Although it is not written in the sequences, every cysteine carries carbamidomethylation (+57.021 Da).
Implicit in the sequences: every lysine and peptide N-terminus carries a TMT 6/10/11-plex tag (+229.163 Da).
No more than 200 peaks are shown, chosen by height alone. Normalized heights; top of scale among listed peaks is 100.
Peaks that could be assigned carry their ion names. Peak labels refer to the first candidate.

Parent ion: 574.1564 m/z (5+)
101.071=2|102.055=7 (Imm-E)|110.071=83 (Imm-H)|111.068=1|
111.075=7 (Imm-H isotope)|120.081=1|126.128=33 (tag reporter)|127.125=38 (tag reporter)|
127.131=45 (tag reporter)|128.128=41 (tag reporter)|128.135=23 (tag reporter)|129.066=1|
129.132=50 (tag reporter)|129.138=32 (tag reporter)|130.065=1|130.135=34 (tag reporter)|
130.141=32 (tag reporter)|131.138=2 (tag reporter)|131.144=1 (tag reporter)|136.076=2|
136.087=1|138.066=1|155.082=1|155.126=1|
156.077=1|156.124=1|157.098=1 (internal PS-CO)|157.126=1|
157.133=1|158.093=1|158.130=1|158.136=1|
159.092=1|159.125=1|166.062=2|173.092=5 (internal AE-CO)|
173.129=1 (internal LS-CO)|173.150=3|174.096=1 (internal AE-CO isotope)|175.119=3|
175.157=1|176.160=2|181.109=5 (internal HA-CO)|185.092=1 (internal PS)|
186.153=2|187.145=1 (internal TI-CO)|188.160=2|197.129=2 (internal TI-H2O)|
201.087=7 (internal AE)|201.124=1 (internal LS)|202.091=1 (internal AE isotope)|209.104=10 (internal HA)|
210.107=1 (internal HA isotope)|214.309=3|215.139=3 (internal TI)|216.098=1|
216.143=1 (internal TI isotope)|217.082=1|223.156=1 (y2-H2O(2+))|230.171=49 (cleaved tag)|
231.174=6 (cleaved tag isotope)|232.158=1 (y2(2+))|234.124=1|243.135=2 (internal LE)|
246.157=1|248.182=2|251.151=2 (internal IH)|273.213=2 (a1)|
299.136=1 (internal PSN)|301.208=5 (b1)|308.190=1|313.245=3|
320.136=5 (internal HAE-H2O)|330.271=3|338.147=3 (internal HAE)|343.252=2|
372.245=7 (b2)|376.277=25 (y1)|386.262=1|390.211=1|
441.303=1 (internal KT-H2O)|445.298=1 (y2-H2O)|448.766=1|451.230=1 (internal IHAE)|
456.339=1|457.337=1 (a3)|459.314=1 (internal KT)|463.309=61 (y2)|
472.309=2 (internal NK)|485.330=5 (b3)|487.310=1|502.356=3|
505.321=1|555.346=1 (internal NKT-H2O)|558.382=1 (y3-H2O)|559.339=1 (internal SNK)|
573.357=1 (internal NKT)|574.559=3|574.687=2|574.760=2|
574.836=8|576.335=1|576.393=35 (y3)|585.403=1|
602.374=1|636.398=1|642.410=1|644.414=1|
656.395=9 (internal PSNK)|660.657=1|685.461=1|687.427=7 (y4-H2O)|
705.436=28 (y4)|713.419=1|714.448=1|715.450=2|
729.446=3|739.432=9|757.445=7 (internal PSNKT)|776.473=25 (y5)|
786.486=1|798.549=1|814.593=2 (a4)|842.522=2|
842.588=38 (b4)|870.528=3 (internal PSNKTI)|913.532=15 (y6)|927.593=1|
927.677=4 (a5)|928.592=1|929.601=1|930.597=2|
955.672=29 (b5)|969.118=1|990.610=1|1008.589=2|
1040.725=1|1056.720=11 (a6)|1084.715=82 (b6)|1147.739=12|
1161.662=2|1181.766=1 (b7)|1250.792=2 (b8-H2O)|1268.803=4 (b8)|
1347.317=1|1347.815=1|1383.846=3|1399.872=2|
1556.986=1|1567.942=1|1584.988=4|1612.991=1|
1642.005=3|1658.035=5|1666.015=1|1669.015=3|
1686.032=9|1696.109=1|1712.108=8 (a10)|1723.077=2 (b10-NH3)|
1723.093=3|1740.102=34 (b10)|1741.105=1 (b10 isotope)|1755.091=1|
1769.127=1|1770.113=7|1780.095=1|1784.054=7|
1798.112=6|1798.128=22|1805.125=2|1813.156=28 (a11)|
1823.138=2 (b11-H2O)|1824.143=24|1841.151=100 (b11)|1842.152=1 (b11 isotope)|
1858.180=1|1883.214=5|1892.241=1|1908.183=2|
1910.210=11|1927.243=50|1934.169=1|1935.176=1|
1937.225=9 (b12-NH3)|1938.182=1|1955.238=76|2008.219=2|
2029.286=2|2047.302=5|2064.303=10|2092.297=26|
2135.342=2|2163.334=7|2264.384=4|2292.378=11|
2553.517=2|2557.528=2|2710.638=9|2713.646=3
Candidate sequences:
  AALKLEPSNKTIHAELSK | high, 99%
Mods: only the fixed ones
Formula: C118[13C]16H228N28[15N]4O35
Calculated mass: 2865.7463 Da
Precursor error: -0.2 ppm
Explained intensity: 71%
Bonds covered: 16 of 17
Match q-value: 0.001
Precursor neutral mass: 2865.746 Da

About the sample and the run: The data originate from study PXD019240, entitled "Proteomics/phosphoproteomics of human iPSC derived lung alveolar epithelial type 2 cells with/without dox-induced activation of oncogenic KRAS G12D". Species of origin: Homo sapiens. Sample details: strain: iPSC line with NKX2-1 GFP and SFTPC tdTomato reporters; material: iPSC-derived alveolar epithelial type 2 cells; genotype: doxycycline-inducible KRAS G12D in AAVS1; extract: whole proteome; tmt mix: doxycycline vs vehicle. Cleaved with trypsin. The data come from Q Exactive HF-X. Fragments with a clear isotope pattern were recalculated as singly charged ions.